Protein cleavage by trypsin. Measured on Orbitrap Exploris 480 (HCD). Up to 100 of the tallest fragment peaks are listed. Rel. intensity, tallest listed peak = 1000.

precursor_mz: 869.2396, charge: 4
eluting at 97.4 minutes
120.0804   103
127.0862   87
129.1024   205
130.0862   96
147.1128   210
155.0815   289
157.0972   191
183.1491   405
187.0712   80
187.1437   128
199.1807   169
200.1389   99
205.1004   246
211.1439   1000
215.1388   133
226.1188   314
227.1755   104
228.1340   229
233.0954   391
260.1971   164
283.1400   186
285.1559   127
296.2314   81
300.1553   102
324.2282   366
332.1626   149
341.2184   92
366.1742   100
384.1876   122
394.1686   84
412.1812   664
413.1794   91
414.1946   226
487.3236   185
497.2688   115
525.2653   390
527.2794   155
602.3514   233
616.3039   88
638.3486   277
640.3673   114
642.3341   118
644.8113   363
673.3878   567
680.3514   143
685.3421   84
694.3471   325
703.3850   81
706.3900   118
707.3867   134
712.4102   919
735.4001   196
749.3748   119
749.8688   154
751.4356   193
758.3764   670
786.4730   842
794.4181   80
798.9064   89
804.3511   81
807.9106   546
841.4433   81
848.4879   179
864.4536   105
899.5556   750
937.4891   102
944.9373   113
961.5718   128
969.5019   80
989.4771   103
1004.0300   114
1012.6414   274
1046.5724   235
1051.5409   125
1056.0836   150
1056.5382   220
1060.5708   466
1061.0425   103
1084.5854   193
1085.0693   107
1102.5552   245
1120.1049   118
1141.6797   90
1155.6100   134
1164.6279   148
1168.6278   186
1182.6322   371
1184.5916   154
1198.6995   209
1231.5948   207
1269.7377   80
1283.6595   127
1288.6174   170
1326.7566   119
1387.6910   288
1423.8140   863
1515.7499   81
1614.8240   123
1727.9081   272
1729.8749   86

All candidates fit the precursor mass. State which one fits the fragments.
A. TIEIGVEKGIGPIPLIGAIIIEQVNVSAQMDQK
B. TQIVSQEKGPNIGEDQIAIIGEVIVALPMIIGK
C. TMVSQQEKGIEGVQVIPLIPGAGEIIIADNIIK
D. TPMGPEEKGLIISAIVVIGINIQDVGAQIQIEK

C (TMVSQQEKGIEGVQVIPLIPGAGEIIIADNIIK).

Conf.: 0.99
Peak annotations: IP internal 211.1439; y_14++ 712.4102; y_14+ 1423.8140; y_7+ 786.4730; y_8+ 899.5556; b_14++ 758.3764; PGAGE internal 412.1812; y_6+ 673.3878; b_15++ 807.9106; IP-CO internal 183.1491; b_2+ 233.0954; PGAGEI internal 525.2653; IPL internal 324.2282; b_12++ 644.8113; b_13++ 694.3471; PGA internal 226.1188; PG internal 155.0815; b_13+ 1387.6910; y_9+ 1012.6414; b_16+ 1727.9081; a_2+ 205.1004; b_10+ 1102.5552; y_5+ 602.3514; VQ internal 228.1340; EGVQ internal 414.1946; y_1+ 147.1128; y_11+ 1198.6995; b_11+ 1231.5948; y_1-H2O+ 129.1024; GV internal 157.0972; PGAG internal 283.1400; y_4+ 487.3236; b_12+ 1288.6174; LI-CO internal 199.1807; y_2+ 260.1971; b_14-NH3++ 749.8688; b_3+ 332.1626; y_3++ 187.1437; GVQ internal 285.1559; b_15+ 1614.8240; b_14-H2O++ 749.3748; y_13+ 1326.7566; b_16++ 864.4536; LI internal 227.1755; b_9+ 989.4771; GIE internal 300.1553; VQ-CO internal 200.1389; y_1-NH3+ 130.0862; QVI internal 341.2184; y_10+ 1141.6797; b_15-H2O++ 798.9064; b_11++ 616.3039; PG-CO internal 127.0862; b_13-H2O++ 685.3421; b_7+ 804.3511; b_14+ 1515.7499; y_12+ 1269.7377; EG internal 187.0712